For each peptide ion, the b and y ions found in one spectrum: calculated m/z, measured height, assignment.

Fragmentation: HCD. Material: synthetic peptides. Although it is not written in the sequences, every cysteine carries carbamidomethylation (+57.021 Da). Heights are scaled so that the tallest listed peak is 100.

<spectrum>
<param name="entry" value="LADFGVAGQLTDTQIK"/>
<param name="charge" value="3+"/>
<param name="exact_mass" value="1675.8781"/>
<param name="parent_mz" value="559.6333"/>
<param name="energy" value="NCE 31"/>
<peakList>
  <ion mz="147.1128" intensity="59" annotation="y1"/>
  <ion mz="185.1284" intensity="29" annotation="b2"/>
  <ion mz="260.1969" intensity="22" annotation="y2"/>
  <ion mz="300.1554" intensity="31" annotation="b3"/>
  <ion mz="302.6687" intensity="3" annotation="y5++"/>
  <ion mz="353.1925" intensity="7" annotation="y6++"/>
  <ion mz="388.2554" intensity="8" annotation="y3"/>
  <ion mz="409.7346" intensity="6" annotation="y7++"/>
  <ion mz="489.3031" intensity="22" annotation="y4"/>
  <ion mz="502.2746" intensity="18" annotation="y9++"/>
  <ion mz="504.2453" intensity="18" annotation="b5"/>
  <ion mz="537.7931" intensity="10" annotation="y10++"/>
  <ion mz="587.3273" intensity="8" annotation="y11++"/>
  <ion mz="603.3137" intensity="39" annotation="b6"/>
  <ion mz="604.3301" intensity="52" annotation="y5"/>
  <ion mz="674.3508" intensity="10" annotation="b7"/>
  <ion mz="705.3777" intensity="100" annotation="y6"/>
  <ion mz="782.4043" intensity="2" annotation="y15++"/>
  <ion mz="818.4618" intensity="54" annotation="y7"/>
  <ion mz="946.5204" intensity="2" annotation="y8"/>
  <ion mz="972.5149" intensity="9" annotation="b10"/>
  <ion mz="1003.5419" intensity="17" annotation="y9"/>
  <ion mz="1074.5790" intensity="7" annotation="y10"/>
  <ion mz="1230.6688" intensity="1" annotation="y12"/>
</peakList>
</spectrum>

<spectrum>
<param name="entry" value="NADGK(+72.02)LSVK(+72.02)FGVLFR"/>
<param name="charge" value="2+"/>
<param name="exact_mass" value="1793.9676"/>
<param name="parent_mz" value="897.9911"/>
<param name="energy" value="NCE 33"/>
<peakList>
  <ion mz="175.1190" intensity="71" annotation="y1"/>
  <ion mz="186.0873" intensity="25" annotation="b2"/>
  <ion mz="301.1143" intensity="10" annotation="b3"/>
  <ion mz="322.1874" intensity="14" annotation="y2"/>
  <ion mz="358.1357" intensity="11" annotation="b4"/>
  <ion mz="435.2714" intensity="13" annotation="y3"/>
  <ion mz="558.2518" intensity="12" annotation="b5"/>
  <ion mz="591.3613" intensity="13" annotation="y5"/>
  <ion mz="737.4010" intensity="7" annotation="b13++"/>
  <ion mz="738.4297" intensity="28" annotation="y6"/>
  <ion mz="938.5458" intensity="51" annotation="y7"/>
  <ion mz="1037.6143" intensity="23" annotation="y8"/>
  <ion mz="1124.6462" intensity="100" annotation="y9"/>
  <ion mz="1237.7303" intensity="61" annotation="y10"/>
  <ion mz="1437.8464" intensity="9" annotation="y11"/>
  <ion mz="1494.8679" intensity="11" annotation="y12"/>
  <ion mz="1609.8948" intensity="10" annotation="y13"/>
</peakList>
</spectrum>

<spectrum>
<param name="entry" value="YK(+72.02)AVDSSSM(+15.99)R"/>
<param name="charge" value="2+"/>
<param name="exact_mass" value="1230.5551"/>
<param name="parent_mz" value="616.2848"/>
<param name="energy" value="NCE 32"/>
<peakList>
  <ion mz="175.1190" intensity="10" annotation="y1"/>
  <ion mz="322.1544" intensity="1" annotation="y2"/>
  <ion mz="364.1867" intensity="85" annotation="b2"/>
  <ion mz="409.1864" intensity="2" annotation="y3"/>
  <ion mz="435.2238" intensity="52" annotation="b3"/>
  <ion mz="496.2184" intensity="4" annotation="y4"/>
  <ion mz="534.7531" intensity="17" annotation="y9++"/>
  <ion mz="583.2504" intensity="28" annotation="y5"/>
  <ion mz="649.3192" intensity="2" annotation="b5"/>
  <ion mz="698.2774" intensity="37" annotation="y6"/>
  <ion mz="797.3458" intensity="37" annotation="y7"/>
  <ion mz="868.3829" intensity="100" annotation="y8"/>
  <ion mz="1068.4990" intensity="5" annotation="y9"/>
</peakList>
</spectrum>

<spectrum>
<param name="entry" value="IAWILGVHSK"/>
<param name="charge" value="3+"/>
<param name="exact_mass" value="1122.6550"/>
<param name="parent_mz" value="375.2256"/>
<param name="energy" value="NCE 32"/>
<peakList>
  <ion mz="147.1128" intensity="4" annotation="y1"/>
  <ion mz="185.1284" intensity="100" annotation="b2"/>
  <ion mz="234.1448" intensity="4" annotation="y2"/>
  <ion mz="235.6397" intensity="1" annotation="y4++"/>
  <ion mz="320.6925" intensity="3" annotation="y6++"/>
  <ion mz="371.2037" intensity="15" annotation="y3"/>
  <ion mz="371.2078" intensity="15" annotation="b3"/>
  <ion mz="377.2345" intensity="1" annotation="y7++"/>
  <ion mz="470.2722" intensity="12" annotation="y4"/>
  <ion mz="470.2742" intensity="12" annotation="y8++"/>
  <ion mz="484.2918" intensity="1" annotation="b4"/>
  <ion mz="505.7927" intensity="3" annotation="y9++"/>
  <ion mz="527.2936" intensity="17" annotation="y5"/>
  <ion mz="640.3777" intensity="38" annotation="y6"/>
  <ion mz="654.3973" intensity="1" annotation="b6"/>
  <ion mz="753.4617" intensity="15" annotation="y7"/>
  <ion mz="753.4658" intensity="15" annotation="b7"/>
</peakList>
</spectrum>

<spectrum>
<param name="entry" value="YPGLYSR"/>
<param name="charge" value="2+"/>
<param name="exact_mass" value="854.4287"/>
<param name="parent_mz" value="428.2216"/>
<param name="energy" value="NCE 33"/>
<peakList>
  <ion mz="175.1190" intensity="20" annotation="y1"/>
  <ion mz="261.1234" intensity="3" annotation="b2"/>
  <ion mz="262.1510" intensity="6" annotation="y2"/>
  <ion mz="318.1448" intensity="3" annotation="b3"/>
  <ion mz="346.6899" intensity="51" annotation="y6++"/>
  <ion mz="425.2143" intensity="21" annotation="y3"/>
  <ion mz="431.2289" intensity="2" annotation="b4"/>
  <ion mz="538.2984" intensity="17" annotation="y4"/>
  <ion mz="595.3198" intensity="100" annotation="y5"/>
  <ion mz="692.3726" intensity="38" annotation="y6"/>
</peakList>
</spectrum>

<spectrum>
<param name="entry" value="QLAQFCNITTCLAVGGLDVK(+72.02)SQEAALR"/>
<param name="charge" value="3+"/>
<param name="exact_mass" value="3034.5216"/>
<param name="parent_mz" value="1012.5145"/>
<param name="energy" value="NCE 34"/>
<peakList>
  <ion mz="175.1190" intensity="100" annotation="y1"/>
  <ion mz="242.1499" intensity="28" annotation="b2"/>
  <ion mz="288.2030" intensity="64" annotation="y2"/>
  <ion mz="313.1870" intensity="11" annotation="b3"/>
  <ion mz="430.2773" intensity="16" annotation="y4"/>
  <ion mz="441.2456" intensity="12" annotation="b4"/>
  <ion mz="687.3784" intensity="11" annotation="y6"/>
  <ion mz="774.4105" intensity="43" annotation="y7"/>
  <ion mz="974.5266" intensity="25" annotation="y8"/>
  <ion mz="1188.6219" intensity="26" annotation="y10"/>
  <ion mz="1303.6331" intensity="29" annotation="b23++"/>
  <ion mz="1358.7274" intensity="17" annotation="y12"/>
  <ion mz="1415.7489" intensity="65" annotation="y13"/>
</peakList>
</spectrum>

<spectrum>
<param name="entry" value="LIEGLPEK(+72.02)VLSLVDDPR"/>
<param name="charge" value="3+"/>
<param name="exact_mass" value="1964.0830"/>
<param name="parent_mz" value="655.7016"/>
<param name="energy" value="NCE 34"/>
<peakList>
  <ion mz="175.1190" intensity="11" annotation="y1"/>
  <ion mz="227.1754" intensity="10" annotation="b2"/>
  <ion mz="272.1717" intensity="100" annotation="y2"/>
  <ion mz="356.2180" intensity="2" annotation="b3"/>
  <ion mz="387.1987" intensity="2" annotation="y3"/>
  <ion mz="413.2395" intensity="11" annotation="b4"/>
  <ion mz="476.7711" intensity="2" annotation="b8++"/>
  <ion mz="502.2256" intensity="4" annotation="y4"/>
  <ion mz="526.3235" intensity="7" annotation="b5"/>
  <ion mz="601.2940" intensity="12" annotation="y5"/>
  <ion mz="714.3781" intensity="7" annotation="y6"/>
  <ion mz="752.4189" intensity="2" annotation="b7"/>
  <ion mz="801.4101" intensity="21" annotation="y7"/>
  <ion mz="914.4942" intensity="12" annotation="y8"/>
  <ion mz="952.5350" intensity="6" annotation="b8"/>
  <ion mz="1013.5626" intensity="4" annotation="y9"/>
  <ion mz="1051.6034" intensity="4" annotation="b9"/>
</peakList>
</spectrum>

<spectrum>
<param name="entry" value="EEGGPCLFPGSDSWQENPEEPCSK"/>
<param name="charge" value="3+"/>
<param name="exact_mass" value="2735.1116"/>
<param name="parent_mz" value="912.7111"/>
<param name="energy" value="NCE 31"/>
<peakList>
  <ion mz="147.1128" intensity="24" annotation="y1"/>
  <ion mz="234.1448" intensity="12" annotation="y2"/>
  <ion mz="246.1178" intensity="6" annotation="y4++"/>
  <ion mz="259.0925" intensity="8" annotation="b2"/>
  <ion mz="316.1139" intensity="2" annotation="b3"/>
  <ion mz="373.1354" intensity="2" annotation="b4"/>
  <ion mz="375.1603" intensity="4" annotation="y6++"/>
  <ion mz="394.1755" intensity="17" annotation="y3"/>
  <ion mz="423.6867" intensity="6" annotation="y7++"/>
  <ion mz="491.2282" intensity="100" annotation="y4"/>
  <ion mz="545.2295" intensity="7" annotation="y9++"/>
  <ion mz="609.2588" intensity="2" annotation="y10++"/>
  <ion mz="620.2708" intensity="21" annotation="y5"/>
  <ion mz="743.3029" intensity="20" annotation="b7"/>
  <ion mz="846.3662" intensity="46" annotation="y7"/>
  <ion mz="890.3713" intensity="23" annotation="b8"/>
  <ion mz="923.8810" intensity="18" annotation="y16++"/>
  <ion mz="960.4091" intensity="11" annotation="y8"/>
  <ion mz="987.4241" intensity="4" annotation="b9"/>
  <ion mz="1089.4517" intensity="15" annotation="y9"/>
  <ion mz="1217.5103" intensity="3" annotation="y10"/>
  <ion mz="1333.5365" intensity="2" annotation="b13"/>
  <ion mz="1403.5896" intensity="1" annotation="y11"/>
  <ion mz="1519.6158" intensity="2" annotation="b14"/>
</peakList>
</spectrum>

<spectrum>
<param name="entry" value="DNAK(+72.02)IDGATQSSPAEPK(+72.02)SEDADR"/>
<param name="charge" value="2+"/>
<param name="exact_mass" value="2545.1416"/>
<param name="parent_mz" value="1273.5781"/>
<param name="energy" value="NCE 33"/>
<peakList>
  <ion mz="175.1190" intensity="29" annotation="y1"/>
  <ion mz="230.0771" intensity="14" annotation="b2"/>
  <ion mz="301.1143" intensity="20" annotation="b3"/>
  <ion mz="361.1830" intensity="22" annotation="y3"/>
  <ion mz="476.2100" intensity="10" annotation="y4"/>
  <ion mz="501.2303" intensity="36" annotation="b4"/>
  <ion mz="692.2845" intensity="16" annotation="y6"/>
  <ion mz="989.4534" intensity="100" annotation="y8"/>
  <ion mz="1189.5331" intensity="11" annotation="y10"/>
  <ion mz="1286.5859" intensity="61" annotation="y11"/>
  <ion mz="1373.6179" intensity="24" annotation="y12"/>
  <ion mz="1460.6499" intensity="18" annotation="y13"/>
  <ion mz="1689.7562" intensity="15" annotation="y15"/>
  <ion mz="1817.8148" intensity="13" annotation="y17"/>
</peakList>
</spectrum>

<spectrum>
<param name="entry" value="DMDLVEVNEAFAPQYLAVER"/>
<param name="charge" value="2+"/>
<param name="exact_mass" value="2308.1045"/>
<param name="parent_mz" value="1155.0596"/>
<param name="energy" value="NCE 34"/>
<peakList>
  <ion mz="175.1190" intensity="33" annotation="y1"/>
  <ion mz="247.0747" intensity="22" annotation="b2"/>
  <ion mz="304.1616" intensity="10" annotation="y2"/>
  <ion mz="362.1017" intensity="100" annotation="b3"/>
  <ion mz="403.2299" intensity="14" annotation="y3"/>
  <ion mz="474.2671" intensity="11" annotation="y4"/>
  <ion mz="475.1857" intensity="38" annotation="b4"/>
  <ion mz="574.2542" intensity="10" annotation="b5"/>
  <ion mz="587.3511" intensity="4" annotation="y5"/>
  <ion mz="703.2967" intensity="14" annotation="b6"/>
  <ion mz="750.4145" intensity="4" annotation="y6"/>
  <ion mz="975.5258" intensity="71" annotation="y8"/>
  <ion mz="1046.5629" intensity="37" annotation="y9"/>
  <ion mz="1193.6313" intensity="27" annotation="y10"/>
  <ion mz="1264.6685" intensity="28" annotation="y11"/>
  <ion mz="1393.7111" intensity="8" annotation="y12"/>
  <ion mz="1507.7540" intensity="21" annotation="y13"/>
  <ion mz="1606.8224" intensity="7" annotation="y14"/>
  <ion mz="1735.8650" intensity="10" annotation="y15"/>
</peakList>
</spectrum>

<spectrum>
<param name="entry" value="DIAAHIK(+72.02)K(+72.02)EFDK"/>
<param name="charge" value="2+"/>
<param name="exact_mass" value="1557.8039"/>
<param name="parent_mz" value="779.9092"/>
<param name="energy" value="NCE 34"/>
<peakList>
  <ion mz="147.1128" intensity="81" annotation="y1"/>
  <ion mz="229.1183" intensity="90" annotation="b2"/>
  <ion mz="262.1397" intensity="57" annotation="y2"/>
  <ion mz="300.1554" intensity="58" annotation="b3"/>
  <ion mz="371.1925" intensity="13" annotation="b4"/>
  <ion mz="409.2082" intensity="93" annotation="y3"/>
  <ion mz="508.2514" intensity="94" annotation="b5"/>
  <ion mz="538.2507" intensity="26" annotation="y4"/>
  <ion mz="594.8166" intensity="78" annotation="y8++"/>
  <ion mz="621.3355" intensity="42" annotation="b6"/>
  <ion mz="630.3351" intensity="33" annotation="y9++"/>
  <ion mz="665.8537" intensity="53" annotation="y10++"/>
  <ion mz="722.3958" intensity="20" annotation="y11++"/>
  <ion mz="738.3668" intensity="42" annotation="y5"/>
  <ion mz="821.4516" intensity="47" annotation="b7"/>
  <ion mz="938.4829" intensity="100" annotation="y6"/>
  <ion mz="1021.5677" intensity="34" annotation="b8"/>
  <ion mz="1051.5670" intensity="88" annotation="y7"/>
  <ion mz="1150.6102" intensity="38" annotation="b9"/>
  <ion mz="1188.6259" intensity="69" annotation="y8"/>
  <ion mz="1259.6631" intensity="35" annotation="y9"/>
  <ion mz="1297.6787" intensity="17" annotation="b10"/>
  <ion mz="1330.7002" intensity="37" annotation="y10"/>
  <ion mz="1412.7056" intensity="18" annotation="b11"/>
</peakList>
</spectrum>